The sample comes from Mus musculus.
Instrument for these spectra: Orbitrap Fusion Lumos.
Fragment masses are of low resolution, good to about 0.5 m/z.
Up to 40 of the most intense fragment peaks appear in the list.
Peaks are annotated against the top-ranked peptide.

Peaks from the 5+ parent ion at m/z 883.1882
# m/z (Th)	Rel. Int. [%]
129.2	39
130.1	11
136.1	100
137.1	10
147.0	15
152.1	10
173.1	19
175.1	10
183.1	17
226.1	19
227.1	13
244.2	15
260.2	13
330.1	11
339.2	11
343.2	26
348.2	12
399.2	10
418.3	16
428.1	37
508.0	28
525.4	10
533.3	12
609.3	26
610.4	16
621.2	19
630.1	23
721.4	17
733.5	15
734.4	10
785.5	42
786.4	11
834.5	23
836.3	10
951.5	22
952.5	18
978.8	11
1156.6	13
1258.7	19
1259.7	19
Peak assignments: none made
Putative peptide: none found